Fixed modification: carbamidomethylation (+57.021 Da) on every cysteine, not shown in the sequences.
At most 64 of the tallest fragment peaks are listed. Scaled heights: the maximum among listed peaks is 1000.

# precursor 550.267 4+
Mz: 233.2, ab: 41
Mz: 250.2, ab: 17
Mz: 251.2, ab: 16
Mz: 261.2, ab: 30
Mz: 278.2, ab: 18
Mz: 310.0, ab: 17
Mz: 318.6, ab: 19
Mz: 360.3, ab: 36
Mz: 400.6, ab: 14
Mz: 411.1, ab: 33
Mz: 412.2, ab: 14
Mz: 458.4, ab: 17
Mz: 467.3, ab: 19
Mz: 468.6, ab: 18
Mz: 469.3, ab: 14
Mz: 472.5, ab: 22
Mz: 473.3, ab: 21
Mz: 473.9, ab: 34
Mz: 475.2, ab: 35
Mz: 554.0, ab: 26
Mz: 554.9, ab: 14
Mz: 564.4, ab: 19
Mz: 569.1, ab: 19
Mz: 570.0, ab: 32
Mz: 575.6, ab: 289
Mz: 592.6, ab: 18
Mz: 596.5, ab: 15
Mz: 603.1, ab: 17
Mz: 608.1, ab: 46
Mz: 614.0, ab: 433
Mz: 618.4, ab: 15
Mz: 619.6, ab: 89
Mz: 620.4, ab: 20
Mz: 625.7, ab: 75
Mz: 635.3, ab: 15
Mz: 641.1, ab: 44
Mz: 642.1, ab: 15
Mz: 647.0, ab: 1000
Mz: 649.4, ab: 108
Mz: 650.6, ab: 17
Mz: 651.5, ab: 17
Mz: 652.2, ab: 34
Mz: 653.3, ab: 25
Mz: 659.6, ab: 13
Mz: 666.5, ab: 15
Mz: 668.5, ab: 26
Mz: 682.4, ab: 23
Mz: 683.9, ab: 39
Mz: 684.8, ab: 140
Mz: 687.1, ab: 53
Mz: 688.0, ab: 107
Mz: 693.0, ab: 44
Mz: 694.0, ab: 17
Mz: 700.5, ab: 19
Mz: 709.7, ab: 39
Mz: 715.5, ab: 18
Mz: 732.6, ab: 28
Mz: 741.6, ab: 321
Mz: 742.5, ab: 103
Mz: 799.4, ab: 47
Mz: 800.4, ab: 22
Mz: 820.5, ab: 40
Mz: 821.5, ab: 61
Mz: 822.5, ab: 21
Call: M[Oxidation]LVDNKPFTEAHFNLM[Oxidation]MK, 75%; M[Oxidation]LVDNKPFTEAHFNLMM[Oxidation]K, 20%
Same sequence; the site is what is uncertain.
Species: Bdellovibrio bacteriovorus; Measured neutral mass: 2197.039 Da
Fragment assignments (first sequence): {"647.0": "y16+++", "614.0": "y15+++", "741.6": "y12++", "575.6": "y14+++", "684.8": "b17+++ or y17+++", "619.6": "y10++", "799.4": "y6", "693.0": "y11++", "233.2": "a2", "360.3": "b3", "475.2": "b4", "652.2": "y5", "800.4": "y6 M+1"}

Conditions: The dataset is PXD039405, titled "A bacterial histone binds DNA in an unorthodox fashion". Enzymatic digestion was performed using trypsin. The spectra were recorded with CID fragmentation. Low-resolution MS/MS; allow 0.5 m/z on fragment masses.